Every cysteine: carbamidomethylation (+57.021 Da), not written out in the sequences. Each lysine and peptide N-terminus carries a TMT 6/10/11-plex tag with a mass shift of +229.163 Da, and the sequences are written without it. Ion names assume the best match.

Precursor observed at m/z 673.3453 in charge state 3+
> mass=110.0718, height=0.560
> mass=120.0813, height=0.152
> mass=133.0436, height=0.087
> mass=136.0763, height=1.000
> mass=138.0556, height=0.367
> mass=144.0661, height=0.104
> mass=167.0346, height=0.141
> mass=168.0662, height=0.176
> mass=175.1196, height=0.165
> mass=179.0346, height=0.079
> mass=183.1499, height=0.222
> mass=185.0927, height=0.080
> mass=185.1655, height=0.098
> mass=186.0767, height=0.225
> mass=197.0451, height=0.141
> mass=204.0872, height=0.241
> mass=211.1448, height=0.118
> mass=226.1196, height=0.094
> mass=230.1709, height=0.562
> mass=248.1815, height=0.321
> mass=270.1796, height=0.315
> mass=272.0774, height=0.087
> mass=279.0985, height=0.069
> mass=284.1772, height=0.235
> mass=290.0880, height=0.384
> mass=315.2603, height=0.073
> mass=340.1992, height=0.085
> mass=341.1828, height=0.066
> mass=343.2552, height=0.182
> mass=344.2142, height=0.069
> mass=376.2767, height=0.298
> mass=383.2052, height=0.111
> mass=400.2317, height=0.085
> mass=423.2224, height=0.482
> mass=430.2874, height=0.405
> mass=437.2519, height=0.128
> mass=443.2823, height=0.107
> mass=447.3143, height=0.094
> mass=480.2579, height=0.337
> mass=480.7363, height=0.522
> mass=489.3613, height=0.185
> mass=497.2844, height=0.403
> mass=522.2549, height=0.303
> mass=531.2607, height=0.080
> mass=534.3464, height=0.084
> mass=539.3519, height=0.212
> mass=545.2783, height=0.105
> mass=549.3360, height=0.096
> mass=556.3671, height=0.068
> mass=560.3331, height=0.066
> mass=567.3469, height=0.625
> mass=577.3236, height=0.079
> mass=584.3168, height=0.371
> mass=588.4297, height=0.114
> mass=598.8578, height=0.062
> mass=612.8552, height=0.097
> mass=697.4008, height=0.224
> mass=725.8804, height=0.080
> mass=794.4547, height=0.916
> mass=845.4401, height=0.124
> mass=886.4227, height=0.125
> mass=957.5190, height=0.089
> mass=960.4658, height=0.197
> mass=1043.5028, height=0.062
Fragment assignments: 175.1196 (y1); 400.2317 (y3); 497.2844 (y4); 584.3168 (y5); 697.4008 (y6); 794.4547 (y7); 957.5190 (y8); 343.2552 (b1); 430.2874 (b2); 567.3469 (b3); 284.1772 (b3++); 845.4401 (b5); 423.2224 (b5++); 960.4658 (b6); 480.7363 (b6++); 531.2607 (b7++); 383.2052 (y3-NH3); 480.2579 (y4-NH3); 340.1992 (y6-H2O++); 549.3360 (b3-H2O); 1043.5028 (b7-H2O); 522.2549 (b7-H2O++); 315.2603 (a1); 539.3519 (a3); 183.1499 (internal PL-CO); 185.0927 (internal SP); 211.1448 (internal PL); 226.1196 (internal PQ); 279.0985 (internal YN(deam)); 110.0718 (imm. H); 136.0763 (imm. Y); 230.1709 (intact tag)
Top candidate: ISHYN(deam)DTYPLSPPQR
How sure: secure, 99%
Modified residues: deamidation on N5
Monoisotopic mass: 2017.0108 Da
Error: +1.6 ppm
Protein's organism: Mus musculus
Residues the ladder does not order: Y4-N5, P13-Q14

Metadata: Sampled organism(s): Mus musculus. Conditions of this sample: strain: C57BL/6J; material: pancreatic islets.